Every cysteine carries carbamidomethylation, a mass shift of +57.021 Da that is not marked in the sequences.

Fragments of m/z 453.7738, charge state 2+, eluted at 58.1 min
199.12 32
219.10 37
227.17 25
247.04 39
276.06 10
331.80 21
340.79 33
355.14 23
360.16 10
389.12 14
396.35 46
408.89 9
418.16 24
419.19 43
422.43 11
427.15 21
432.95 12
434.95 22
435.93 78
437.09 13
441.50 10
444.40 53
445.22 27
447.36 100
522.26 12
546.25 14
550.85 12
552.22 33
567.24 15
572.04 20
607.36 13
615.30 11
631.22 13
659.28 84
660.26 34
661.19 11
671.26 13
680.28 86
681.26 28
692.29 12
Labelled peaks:
y2+ +TR	276.06
y3+ +L	389.12
y4+ +Y	552.22
y5+ +Q	680.28
y5++	340.79
b2+ +LI	227.17
b3+ +Q	355.14
b5+ +YL	631.22
a2+	199.12
precursor-H2O++	444.40
y5+ iso1	681.26
Shortlist:
  LIQYLTR 95%
Monoisotopic mass: 905.5335 Da; Share of listed intensity explained: 31%; Bonds covered: 4 of 6; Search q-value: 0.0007; Measured neutral mass: 905.533 Da; Order not shown by the fragments: T6-R7

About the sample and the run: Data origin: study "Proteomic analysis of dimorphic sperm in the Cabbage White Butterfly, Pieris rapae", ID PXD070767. The sample derives from Pieris rapae rapae. Recorded for this sample: health: wild-caught adult male. The peptides come from proteins digested with trypsin. The fragmentation method was CID, and the measurements were made on Orbitrap Fusion Lumos. MS2 resolution: low (0.5 m/z tolerance).